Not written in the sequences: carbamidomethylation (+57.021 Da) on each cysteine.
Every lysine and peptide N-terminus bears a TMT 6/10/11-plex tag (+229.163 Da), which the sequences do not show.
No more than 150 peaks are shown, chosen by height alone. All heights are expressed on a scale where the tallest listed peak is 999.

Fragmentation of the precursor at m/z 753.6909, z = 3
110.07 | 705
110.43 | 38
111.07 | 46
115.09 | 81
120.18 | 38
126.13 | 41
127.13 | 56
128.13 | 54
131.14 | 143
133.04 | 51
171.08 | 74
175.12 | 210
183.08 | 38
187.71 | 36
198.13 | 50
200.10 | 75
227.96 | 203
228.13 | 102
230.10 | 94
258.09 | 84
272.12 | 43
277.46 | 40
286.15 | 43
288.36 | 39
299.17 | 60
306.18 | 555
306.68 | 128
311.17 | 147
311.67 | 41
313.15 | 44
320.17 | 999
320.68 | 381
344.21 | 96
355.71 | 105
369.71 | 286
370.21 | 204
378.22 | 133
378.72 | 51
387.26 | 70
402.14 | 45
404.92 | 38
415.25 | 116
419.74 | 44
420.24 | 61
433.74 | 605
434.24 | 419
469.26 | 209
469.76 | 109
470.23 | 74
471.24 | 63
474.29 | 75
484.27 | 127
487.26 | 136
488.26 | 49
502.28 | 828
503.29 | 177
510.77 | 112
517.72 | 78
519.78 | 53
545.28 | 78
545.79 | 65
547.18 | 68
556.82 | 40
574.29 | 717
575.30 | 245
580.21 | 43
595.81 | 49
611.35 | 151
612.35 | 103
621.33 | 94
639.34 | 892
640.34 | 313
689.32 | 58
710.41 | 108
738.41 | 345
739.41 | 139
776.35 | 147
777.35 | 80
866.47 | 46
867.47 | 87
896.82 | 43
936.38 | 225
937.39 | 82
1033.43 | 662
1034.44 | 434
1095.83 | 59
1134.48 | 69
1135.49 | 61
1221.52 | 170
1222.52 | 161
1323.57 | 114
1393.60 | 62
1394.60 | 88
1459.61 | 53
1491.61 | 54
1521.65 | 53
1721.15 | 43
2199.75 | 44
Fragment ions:
ion	m/z
y1 +R	175.12
y4 +PSQ	487.26
y5 +S	574.29
y6 +D	689.32
y7 +S	776.35
y8 +C	936.38
y9 +P	1033.43
y10 +T	1134.48
y11 +S	1221.52
y13 +AT	1393.60
y14 +Q	1521.65
b1 +N	344.21
b2 +A	415.25
b3 +S	502.28
b4 +H	639.34
b4 2+	320.17
b5 +V	738.41
b5 2+	369.71
b6 +Q	866.47
b6 2+	433.74
b7 2+ +A	469.26
b8 2+ +T	519.78
y2-NH3	286.15
y4-NH3	470.23
b3-H2O	484.27
b4-H2O	621.33
b4-H2O 2+	311.17
b8-H2O 2+	510.77
a2	387.26
a3	474.29
a4	611.35
a5	710.41
internal QA	200.10
internal VQ	228.13
internal PC-CO	230.10
internal PC	258.09
internal SPS	272.12
internal VQA	299.17
internal PSQ	313.15
internal PCSDS	547.18
imm H	110.07
imm C(cam)	133.04
tag reporter	126.13
tag reporter	127.13
tag reporter	128.13
tag reporter	131.14
imm H isotope	111.07
b4-H2O 2+ isotope	311.67
b4 2+ isotope	320.68
b5 2+ isotope	370.21
b6 2+ isotope	434.24
b7 2+ isotope	469.76
y4 isotope	488.26
b3 isotope	503.29
y5 isotope	575.30
a4 isotope	612.35
b4 isotope	640.34
b5 isotope	739.41
y7 isotope	777.35
y8 isotope	937.39
y9 isotope	1034.44
y10 isotope	1135.49
y11 isotope	1222.52
y13 isotope	1394.60
Peptide call: NASHVQATSTPCSDSPSQR (prob. 99%)
Modified residues: only the fixed ones; Elemental formula: C87[13C]4H148N29[15N]O35S; Error: -1.8 ppm; Matched intensity: 82%; Stretches of unproven order: P16-Q18

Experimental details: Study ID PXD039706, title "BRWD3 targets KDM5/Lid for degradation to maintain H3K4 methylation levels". Biological source: Drosophila melanogaster. The sample was digested using trypsin. Note that the data were acquired on Orbitrap Fusion with HCD fragmentation.